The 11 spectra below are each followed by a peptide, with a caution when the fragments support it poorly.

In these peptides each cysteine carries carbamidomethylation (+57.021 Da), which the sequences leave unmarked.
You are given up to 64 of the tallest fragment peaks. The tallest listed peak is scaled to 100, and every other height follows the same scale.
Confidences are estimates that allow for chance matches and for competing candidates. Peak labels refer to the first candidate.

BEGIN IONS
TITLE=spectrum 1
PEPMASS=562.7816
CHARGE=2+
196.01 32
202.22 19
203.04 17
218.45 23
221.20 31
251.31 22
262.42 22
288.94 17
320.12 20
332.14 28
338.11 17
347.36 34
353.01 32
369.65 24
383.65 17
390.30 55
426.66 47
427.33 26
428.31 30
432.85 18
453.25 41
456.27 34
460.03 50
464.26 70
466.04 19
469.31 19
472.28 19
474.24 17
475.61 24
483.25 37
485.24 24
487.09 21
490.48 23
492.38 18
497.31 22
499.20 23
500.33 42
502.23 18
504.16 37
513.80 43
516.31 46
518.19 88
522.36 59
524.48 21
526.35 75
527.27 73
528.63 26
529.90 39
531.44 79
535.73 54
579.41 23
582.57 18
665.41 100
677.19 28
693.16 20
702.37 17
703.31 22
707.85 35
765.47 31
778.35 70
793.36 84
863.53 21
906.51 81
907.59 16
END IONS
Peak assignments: y3 at 390.30 | y4 at 518.19 | y5 at 665.41 | y6 at 793.36 | y7 at 906.51 | b3 at 332.14 | b4 at 460.03 | b7 at 863.53 | y7 isotope at 907.59
Likeliest peptide: AM(ox)LQFQQSR
Certainty: 99%
Alternative assignments: none found
Formula: C47H77N15O15S
Explained intensity: 23%
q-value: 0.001
Observed mass: 1123.549 Da

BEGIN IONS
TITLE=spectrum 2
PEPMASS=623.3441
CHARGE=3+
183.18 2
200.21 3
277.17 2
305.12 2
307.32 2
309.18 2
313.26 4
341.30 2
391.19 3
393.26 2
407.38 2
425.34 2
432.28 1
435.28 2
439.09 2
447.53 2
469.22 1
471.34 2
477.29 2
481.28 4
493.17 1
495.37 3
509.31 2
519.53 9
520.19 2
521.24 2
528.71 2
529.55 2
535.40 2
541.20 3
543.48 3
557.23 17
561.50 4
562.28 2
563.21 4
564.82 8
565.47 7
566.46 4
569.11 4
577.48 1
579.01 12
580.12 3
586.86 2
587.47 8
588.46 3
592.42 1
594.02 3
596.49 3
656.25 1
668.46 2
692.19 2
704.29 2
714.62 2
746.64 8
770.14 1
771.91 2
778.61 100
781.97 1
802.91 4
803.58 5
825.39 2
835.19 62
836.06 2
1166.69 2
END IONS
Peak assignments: y3 at 391.19 | y9^2+ at 543.48 | y13^2+ at 778.61 | y13^3+ at 519.53 | y14^2+ at 835.19 | b2 at 200.21 | b3 at 313.26 | y2-NH3 at 277.17 | b2-NH3 at 183.18 | b5 or y14^3+ at 557.23
Likeliest peptide: AQLPM(ox)LLFISPHLPM(ox)K
Certainty: 90%
Alternative assignments: none found
Formula: C87H142N20O21S2
Explained intensity: 57%
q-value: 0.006
Observed mass: 1867.010 Da

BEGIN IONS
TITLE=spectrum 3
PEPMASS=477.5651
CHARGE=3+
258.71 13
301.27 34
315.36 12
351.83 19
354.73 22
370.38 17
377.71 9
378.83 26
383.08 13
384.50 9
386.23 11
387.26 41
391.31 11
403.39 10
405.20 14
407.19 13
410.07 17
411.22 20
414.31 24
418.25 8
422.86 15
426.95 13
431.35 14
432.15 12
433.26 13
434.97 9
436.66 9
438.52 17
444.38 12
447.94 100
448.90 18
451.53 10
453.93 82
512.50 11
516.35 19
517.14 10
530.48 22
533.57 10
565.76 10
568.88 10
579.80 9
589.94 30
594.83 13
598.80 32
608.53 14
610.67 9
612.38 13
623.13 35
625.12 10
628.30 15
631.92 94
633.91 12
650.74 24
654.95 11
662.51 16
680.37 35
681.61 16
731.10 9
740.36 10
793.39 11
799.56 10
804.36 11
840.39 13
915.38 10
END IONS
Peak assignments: none
Likeliest peptide: unidentified
Observed mass: 1429.673 Da

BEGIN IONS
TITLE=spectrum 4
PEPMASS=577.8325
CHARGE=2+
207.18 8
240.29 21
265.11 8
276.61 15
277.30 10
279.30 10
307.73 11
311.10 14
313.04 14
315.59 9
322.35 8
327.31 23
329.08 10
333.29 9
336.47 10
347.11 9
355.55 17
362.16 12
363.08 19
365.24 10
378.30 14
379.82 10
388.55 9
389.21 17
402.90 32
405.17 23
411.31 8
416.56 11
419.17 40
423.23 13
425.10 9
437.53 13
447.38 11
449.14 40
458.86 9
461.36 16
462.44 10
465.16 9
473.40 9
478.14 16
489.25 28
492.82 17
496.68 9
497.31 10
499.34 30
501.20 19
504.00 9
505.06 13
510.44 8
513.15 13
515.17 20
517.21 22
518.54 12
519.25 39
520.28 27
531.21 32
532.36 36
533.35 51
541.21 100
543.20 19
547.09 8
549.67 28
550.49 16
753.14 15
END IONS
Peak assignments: none
Likeliest peptide: no confident match
Observed mass: 1153.650 Da

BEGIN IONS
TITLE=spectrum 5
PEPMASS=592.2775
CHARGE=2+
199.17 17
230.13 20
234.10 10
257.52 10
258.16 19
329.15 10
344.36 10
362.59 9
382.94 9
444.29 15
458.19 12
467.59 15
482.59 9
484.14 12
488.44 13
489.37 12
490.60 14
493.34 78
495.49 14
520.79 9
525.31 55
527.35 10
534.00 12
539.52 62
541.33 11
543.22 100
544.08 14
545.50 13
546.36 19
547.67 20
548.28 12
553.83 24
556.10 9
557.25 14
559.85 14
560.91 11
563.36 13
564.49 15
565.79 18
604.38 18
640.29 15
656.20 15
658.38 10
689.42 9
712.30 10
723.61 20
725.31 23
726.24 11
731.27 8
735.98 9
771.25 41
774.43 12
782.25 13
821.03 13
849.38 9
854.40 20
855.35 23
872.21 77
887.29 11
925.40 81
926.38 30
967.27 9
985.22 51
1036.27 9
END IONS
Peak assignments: none
Likeliest peptide: none found
Observed mass: 1182.540 Da

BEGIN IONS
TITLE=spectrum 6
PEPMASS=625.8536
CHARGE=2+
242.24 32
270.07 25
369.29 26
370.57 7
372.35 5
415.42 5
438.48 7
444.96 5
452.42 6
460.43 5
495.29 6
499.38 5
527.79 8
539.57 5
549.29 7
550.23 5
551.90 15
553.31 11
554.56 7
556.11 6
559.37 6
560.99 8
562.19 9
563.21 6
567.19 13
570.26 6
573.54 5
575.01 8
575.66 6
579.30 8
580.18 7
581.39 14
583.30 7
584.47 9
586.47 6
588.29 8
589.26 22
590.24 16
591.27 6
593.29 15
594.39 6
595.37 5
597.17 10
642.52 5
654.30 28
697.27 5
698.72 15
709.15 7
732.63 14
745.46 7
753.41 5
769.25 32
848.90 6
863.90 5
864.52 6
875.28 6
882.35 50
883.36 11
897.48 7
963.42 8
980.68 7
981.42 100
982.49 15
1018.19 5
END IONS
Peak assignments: none
Likeliest peptide: no reliable match
Observed mass: 1249.693 Da

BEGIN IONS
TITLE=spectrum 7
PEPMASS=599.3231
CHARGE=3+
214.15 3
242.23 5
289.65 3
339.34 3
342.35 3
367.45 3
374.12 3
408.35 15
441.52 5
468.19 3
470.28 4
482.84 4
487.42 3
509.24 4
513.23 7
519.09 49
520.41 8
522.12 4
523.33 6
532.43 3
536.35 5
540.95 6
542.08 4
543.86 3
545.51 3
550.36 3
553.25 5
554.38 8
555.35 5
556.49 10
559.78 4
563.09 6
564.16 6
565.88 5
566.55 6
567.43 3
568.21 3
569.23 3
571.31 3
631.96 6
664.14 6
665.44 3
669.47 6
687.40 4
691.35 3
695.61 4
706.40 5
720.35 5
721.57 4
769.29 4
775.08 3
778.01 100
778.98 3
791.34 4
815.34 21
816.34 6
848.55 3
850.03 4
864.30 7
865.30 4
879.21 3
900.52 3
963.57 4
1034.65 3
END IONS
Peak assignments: y7 at 815.34 | y7^2+ at 408.35 | y14^2+ at 778.01 | y14^3+ at 519.09 | b2 at 242.23 | b3 at 339.34 | b5 at 554.38 | b5-H2O at 536.35 | y7 isotope at 816.34
Likeliest peptide: QIPQSQSLVPQEDAKK
Certainty: 90%
Alternative assignments: none found
Formula: C77H130N22O27
Explained intensity: 48%
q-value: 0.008
Observed mass: 1794.947 Da

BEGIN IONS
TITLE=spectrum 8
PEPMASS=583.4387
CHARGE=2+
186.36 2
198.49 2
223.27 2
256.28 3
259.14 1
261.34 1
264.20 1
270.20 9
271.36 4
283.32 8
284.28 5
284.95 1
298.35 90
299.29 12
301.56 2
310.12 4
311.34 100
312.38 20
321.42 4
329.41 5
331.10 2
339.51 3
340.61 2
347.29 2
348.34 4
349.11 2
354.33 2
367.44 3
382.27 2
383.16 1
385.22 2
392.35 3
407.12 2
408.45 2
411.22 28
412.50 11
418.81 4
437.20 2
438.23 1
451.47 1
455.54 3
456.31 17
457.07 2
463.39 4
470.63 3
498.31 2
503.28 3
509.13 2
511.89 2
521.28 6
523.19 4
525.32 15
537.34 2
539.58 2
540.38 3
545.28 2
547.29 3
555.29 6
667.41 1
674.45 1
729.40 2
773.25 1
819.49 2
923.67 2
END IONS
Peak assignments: none
Likeliest peptide: unknown
Observed mass: 1164.863 Da

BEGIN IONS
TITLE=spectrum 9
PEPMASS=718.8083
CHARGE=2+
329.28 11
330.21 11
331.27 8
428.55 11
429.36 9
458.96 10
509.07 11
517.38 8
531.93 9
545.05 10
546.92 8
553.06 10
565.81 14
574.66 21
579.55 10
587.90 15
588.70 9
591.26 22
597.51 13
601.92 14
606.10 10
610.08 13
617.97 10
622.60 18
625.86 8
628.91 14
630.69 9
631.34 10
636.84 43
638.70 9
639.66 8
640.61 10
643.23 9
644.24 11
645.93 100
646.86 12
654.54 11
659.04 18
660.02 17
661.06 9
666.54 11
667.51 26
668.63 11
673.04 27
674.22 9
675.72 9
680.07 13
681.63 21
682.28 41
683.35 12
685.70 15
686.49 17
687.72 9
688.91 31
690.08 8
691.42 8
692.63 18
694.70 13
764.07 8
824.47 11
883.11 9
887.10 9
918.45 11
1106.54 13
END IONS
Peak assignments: b5 at 691.42 | b9 at 1106.54 | b11^2+ at 645.93 | b5-H2O at 673.04 | b11-H2O^2+ at 636.84
Likeliest peptide: S(ph)DNIT(ph)ATDKLAK
Certainty: 30%
Alternative assignments: SDNIT(ph)AT(ph)DKLAK [10%]; S(ph)DNITAT(ph)DKLAK [5%]; another sequence or form [55%]
Too few site-determining ions to place the modification firmly.
Observed mass: 1435.602 Da

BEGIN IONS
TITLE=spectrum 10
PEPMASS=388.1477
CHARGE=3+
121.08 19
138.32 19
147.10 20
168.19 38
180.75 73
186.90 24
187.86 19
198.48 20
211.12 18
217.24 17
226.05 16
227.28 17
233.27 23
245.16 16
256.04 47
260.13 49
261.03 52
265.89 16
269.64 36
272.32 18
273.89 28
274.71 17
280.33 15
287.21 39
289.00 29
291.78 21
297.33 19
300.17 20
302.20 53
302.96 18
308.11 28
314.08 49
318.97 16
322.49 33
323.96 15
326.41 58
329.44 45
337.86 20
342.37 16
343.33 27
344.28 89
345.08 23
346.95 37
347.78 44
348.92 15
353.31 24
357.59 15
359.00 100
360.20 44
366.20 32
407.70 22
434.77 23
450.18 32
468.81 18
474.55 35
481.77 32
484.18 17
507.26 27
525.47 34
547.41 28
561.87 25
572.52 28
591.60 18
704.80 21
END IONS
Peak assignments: none
Likeliest peptide: no confident match
Observed mass: 1161.421 Da

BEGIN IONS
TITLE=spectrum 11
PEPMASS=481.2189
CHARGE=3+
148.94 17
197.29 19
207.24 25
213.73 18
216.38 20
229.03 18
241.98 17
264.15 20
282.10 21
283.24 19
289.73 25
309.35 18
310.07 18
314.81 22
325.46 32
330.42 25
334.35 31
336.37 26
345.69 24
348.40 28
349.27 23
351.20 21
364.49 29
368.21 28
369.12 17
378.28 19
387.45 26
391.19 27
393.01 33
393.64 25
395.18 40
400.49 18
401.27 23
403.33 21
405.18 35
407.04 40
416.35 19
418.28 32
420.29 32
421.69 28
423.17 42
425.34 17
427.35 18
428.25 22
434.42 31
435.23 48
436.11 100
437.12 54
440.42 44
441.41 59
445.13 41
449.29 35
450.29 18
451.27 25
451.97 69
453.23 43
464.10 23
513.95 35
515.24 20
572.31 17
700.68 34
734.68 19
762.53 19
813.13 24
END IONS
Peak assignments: none
Likeliest peptide: unidentified
Observed mass: 1440.635 Da

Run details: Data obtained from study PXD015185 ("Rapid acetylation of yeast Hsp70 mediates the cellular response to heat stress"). The sample was taken from Saccharomyces cerevisiae. Protease for the digest: trypsin. Expect fragment mass errors of up to 0.5 m/z.